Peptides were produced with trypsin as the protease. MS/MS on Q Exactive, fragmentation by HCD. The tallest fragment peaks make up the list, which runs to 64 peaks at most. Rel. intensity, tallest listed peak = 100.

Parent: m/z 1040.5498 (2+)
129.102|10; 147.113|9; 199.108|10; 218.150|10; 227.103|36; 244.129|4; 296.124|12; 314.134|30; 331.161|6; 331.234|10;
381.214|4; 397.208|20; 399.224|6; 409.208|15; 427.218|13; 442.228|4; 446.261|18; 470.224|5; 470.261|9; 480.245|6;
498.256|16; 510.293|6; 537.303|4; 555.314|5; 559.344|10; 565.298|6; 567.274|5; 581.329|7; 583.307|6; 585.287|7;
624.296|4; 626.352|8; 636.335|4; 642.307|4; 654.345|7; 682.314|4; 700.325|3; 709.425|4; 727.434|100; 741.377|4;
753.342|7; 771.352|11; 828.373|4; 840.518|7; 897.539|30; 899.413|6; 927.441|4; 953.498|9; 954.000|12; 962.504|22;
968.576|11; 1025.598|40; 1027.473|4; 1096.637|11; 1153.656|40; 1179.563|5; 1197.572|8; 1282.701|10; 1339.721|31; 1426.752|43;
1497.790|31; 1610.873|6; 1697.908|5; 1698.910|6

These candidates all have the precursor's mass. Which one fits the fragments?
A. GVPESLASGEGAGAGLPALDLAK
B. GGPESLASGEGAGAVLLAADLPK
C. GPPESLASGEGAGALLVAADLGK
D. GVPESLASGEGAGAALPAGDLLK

Answer: A, GVPESLASGEGAGAGLPALDLAK. Matching b and y ions: 24 for A, 3 for B, 1 for C and 18 for D.

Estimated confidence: 99%
Ion assignments: y7 = 727.434 | y16 = 1426.752 | y13 = 1153.656 | y11 = 1025.598 | internal PE = 227.103 | y17 = 1497.790 | y15 = 1339.721 | internal PES = 314.134 | y9 = 897.539 | y21^2 = 962.504 | internal PALD = 397.208 | y4 = 446.261 | internal PESLA = 498.256 | internal PESL = 427.218 | internal PES-H2O = 296.124 | y21-H2O^2 isotope = 954.000 | y12 = 1096.637 | y10 = 968.576 | y14 = 1282.701 | a2 = 129.102 | y5 = 559.344 | y3 = 331.234 | y2 = 218.150 | internal PE-CO = 199.108 | y21-H2O^2 = 953.498 | y1 = 147.113 | a7 = 626.352 | y8 = 840.518 | b7 = 654.345 | internal PESLAS = 585.287 | internal PALDLA = 581.329 | y18 = 1610.873 | internal PALDL = 510.293 | b6 = 583.307 | b6-H2O = 565.298 | y19 isotope = 1698.910 | b5 = 470.224 | a6 = 555.314 | y19 = 1697.908 | b7-H2O = 636.335 | b10 = 927.441 | y7-H2O = 709.425 | b8 = 741.377 | a5 = 442.228